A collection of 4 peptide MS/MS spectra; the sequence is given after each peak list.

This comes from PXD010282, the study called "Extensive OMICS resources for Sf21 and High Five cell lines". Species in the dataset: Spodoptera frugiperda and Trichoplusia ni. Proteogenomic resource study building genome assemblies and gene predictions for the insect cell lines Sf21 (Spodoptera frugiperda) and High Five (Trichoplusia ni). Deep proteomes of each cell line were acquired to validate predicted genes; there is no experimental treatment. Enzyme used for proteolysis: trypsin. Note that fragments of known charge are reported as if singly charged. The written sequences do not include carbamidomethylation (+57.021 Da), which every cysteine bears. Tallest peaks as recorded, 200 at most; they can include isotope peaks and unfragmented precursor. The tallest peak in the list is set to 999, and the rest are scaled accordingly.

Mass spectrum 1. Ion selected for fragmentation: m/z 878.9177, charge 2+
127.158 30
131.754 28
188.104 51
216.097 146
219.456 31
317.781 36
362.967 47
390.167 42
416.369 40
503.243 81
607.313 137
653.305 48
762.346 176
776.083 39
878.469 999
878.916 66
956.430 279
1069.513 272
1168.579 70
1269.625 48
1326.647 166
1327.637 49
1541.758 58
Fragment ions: y5 = 503.243; y7 = 762.346; y9 = 956.430; y10 = 1069.513; y11 = 1168.579; y12 = 1269.625; y13 = 1326.647; y15 = 1541.758; b2 = 216.097; a2 = 188.104; precursor++ = 878.916
Leading candidate: NTSQGTVLGHMQGPSDK [confident, 99%]
Bond coverage: 8 of 16 | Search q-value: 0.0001

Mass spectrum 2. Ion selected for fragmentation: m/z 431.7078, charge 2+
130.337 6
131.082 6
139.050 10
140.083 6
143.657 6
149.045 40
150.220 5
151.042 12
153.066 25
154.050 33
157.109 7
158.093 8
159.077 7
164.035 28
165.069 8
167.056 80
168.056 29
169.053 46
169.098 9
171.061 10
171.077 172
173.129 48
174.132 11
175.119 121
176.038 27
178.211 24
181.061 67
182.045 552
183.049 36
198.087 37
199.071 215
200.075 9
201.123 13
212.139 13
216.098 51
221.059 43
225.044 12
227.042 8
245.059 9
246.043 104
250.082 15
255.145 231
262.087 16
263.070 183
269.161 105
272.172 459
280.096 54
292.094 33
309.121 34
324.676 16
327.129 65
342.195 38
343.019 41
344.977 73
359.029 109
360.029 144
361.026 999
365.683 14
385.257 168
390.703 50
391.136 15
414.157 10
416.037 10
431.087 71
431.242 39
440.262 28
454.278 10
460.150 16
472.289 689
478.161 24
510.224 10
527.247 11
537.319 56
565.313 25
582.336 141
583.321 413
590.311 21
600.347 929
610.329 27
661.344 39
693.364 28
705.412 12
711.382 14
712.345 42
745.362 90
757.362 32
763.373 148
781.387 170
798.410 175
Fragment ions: y1 = 175.119; y2 = 272.172; y3 = 385.257; y4 = 472.289; y5 = 600.347; b2 = 263.070; b4 = 478.161; y1-H2O = 157.109; y1-NH3 = 158.093; y2-NH3 = 255.145; y4-H2O = 454.278; y5-H2O = 582.336; y5-NH3 = 583.321; y6-NH3++ = 365.683; b2-CH4SO = 199.071; b2-H2O = 245.059; b3-CH4SO = 327.129; b4-H2O = 460.150; b5-CH4SO = 527.247; int. SL-CO = 173.129; int. QS-H2O = 198.087; int. SL = 201.123; int. QS = 216.098; int. SL-CO isotope = 174.132; b2-CH4SO isotope = 200.075
Leading candidate: DM[Oxidation]QSLPR [confident, 99%]
Bond coverage: 5 of 6 | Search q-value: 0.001

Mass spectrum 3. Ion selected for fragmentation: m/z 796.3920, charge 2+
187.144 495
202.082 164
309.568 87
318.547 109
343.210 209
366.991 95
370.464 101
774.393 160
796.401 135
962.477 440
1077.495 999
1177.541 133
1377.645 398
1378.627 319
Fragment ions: y3 = 343.210; y7 = 774.393; y9 = 962.477; y10 = 1077.495; y13 = 1377.645; a2 = 187.144; int. SN = 202.082
Leading candidate: TISNVDSTASCLPAR [fairly confident, 90%]
Bond coverage: 5 of 14 | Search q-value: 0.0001

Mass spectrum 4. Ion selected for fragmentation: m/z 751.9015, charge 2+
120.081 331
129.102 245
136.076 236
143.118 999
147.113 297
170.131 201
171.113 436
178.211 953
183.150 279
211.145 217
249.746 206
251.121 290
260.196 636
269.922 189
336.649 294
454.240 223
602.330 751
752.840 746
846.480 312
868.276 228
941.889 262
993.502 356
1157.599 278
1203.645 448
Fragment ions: y1 = 147.113; y2 = 260.196; y7 = 846.480; y8 = 993.502; y10 = 1203.645; y10++ = 602.330; b2 = 171.113; y1-H2O = 129.102; a2 = 143.118; int. PL-CO = 183.150; int. PL = 211.145
Leading candidate: GIEPLM[Oxidation]MQIVDLK [fairly confident, 90%] / GIEPLMM[Oxidation]QIVDLK [doubtful, 5%]
The peaks do not settle the modification site.
Bond coverage: 6 of 12 | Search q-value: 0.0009